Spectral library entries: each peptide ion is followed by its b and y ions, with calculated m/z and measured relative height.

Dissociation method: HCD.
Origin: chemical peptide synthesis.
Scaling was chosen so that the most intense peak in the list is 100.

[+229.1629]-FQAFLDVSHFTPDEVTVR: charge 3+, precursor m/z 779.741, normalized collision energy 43
mz 175.119 intens 34 = y(1) | mz 274.187 intens 4 = y(2) | mz 375.235 intens 6 = y(3) | mz 377.239 intens 31 = b(1) | mz 474.303 intens 20 = y(4) | mz 505.297 intens 45 = b(2)
mz 576.334 intens 78 = b(3) | mz 603.346 intens 46 = y(5) | mz 718.373 intens 9 = y(6) | mz 723.403 intens 60 = b(4) | mz 815.426 intens 41 = y(7) | mz 836.487 intens 18 = b(5)
mz 916.473 intens 22 = y(8) | mz 951.514 intens 100 = b(6) | mz 1050.582 intens 12 = b(7) | mz 1063.542 intens 26 = y(9) | mz 1137.614 intens 20 = b(8) | mz 1200.601 intens 5 = y(10)
mz 1287.633 intens 6 = y(11)

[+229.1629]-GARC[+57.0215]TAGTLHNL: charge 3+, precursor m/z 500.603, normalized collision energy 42
mz 132.102 intens 5 = y(1) | mz 246.145 intens 4 = y(2) | mz 257.669 intens 3 = b(3)^2 | mz 287.192 intens 2 = b(1) | mz 337.684 intens 2 = b(4)^2 | mz 358.229 intens 4 = b(2)
mz 383.204 intens 4 = y(3) | mz 388.208 intens 4 = b(5)^2 | mz 423.726 intens 5 = b(6)^2 | mz 452.237 intens 20 = b(7)^2 | mz 502.761 intens 100 = b(8)^2 | mz 514.330 intens 2 = b(3)
mz 559.303 intens 45 = b(9)^2 | mz 725.394 intens 1 = y(7) | mz 903.467 intens 3 = b(7) | mz 1004.514 intens 18 = b(8) | mz 1117.599 intens 2 = b(9)

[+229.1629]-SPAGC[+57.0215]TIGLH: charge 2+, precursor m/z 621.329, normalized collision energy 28
mz 156.077 intens 100 = y(1) | mz 269.161 intens 10 = y(2) | mz 317.202 intens 8 = b(1) | mz 326.182 intens 15 = y(3) | mz 439.266 intens 3 = y(4) | mz 485.292 intens 3 = b(3)
mz 540.314 intens 3 = y(5) | mz 542.314 intens 4 = b(4) | mz 702.344 intens 8 = b(5) | mz 803.392 intens 24 = b(6) | mz 916.476 intens 22 = b(7) | mz 925.456 intens 8 = y(9)
mz 973.497 intens 57 = b(8) | mz 1086.582 intens 73 = b(9)

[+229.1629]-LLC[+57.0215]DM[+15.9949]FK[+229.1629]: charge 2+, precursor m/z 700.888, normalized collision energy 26
mz 343.254 intens 77 = b(1) | mz 376.276 intens 28 = y(1) | mz 456.338 intens 55 = b(2) | mz 523.344 intens 19 = y(2) | mz 529.764 intens 4 = y(6)^2 | mz 616.369 intens 16 = b(3)
mz 670.380 intens 48 = y(3) | mz 731.396 intens 100 = b(4) | mz 785.406 intens 11 = y(4) | mz 878.431 intens 6 = b(5) | mz 945.437 intens 29 = y(5) | mz 1025.500 intens 7 = b(6)
mz 1058.521 intens 39 = y(6)

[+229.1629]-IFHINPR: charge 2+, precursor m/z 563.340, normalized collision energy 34
mz 175.119 intens 68 = y(1) | mz 272.172 intens 57 = y(2) | mz 318.682 intens 3 = y(5)^2 | mz 343.254 intens 83 = b(1) | mz 370.736 intens 11 = b(4)^2 | mz 386.215 intens 20 = y(3)
mz 392.217 intens 6 = y(6)^2 | mz 427.758 intens 73 = b(5)^2 | mz 476.284 intens 12 = b(6)^2 | mz 490.323 intens 51 = b(2) | mz 499.299 intens 56 = y(4) | mz 627.382 intens 96 = b(3)
mz 636.358 intens 38 = y(5) | mz 740.466 intens 33 = b(4) | mz 783.426 intens 100 = y(6) | mz 854.509 intens 66 = b(5) | mz 951.561 intens 8 = b(6)

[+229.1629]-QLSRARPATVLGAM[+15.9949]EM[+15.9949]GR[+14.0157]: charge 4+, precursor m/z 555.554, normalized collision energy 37
mz 189.135 intens 86 = y(1) | mz 246.156 intens 61 = y(2) | mz 335.138 intens 14 = y(5)^2 | mz 357.727 intens 14 = b(4)^2 | mz 358.229 intens 39 = b(1) | mz 370.563 intens 11 = b(8)^3
mz 393.191 intens 39 = y(3) | mz 404.245 intens 61 = b(9)^3 | mz 437.268 intens 100 = b(10)^3 | mz 471.296 intens 28 = b(6)^2 | mz 474.963 intens 93 = b(11)^3 | mz 493.970 intens 98 = b(12)^3
mz 517.649 intens 82 = b(13)^3 | mz 522.234 intens 50 = y(4) | mz 555.341 intens 23 = b(8)^2 | mz 566.661 intens 34 = b(14)^3 | mz 605.865 intens 30 = b(9)^2 | mz 655.399 intens 75 = b(10)^2
mz 711.941 intens 33 = b(11)^2 | mz 740.451 intens 77 = b(12)^2 | mz 775.970 intens 48 = b(13)^2 | mz 797.328 intens 27 = y(7)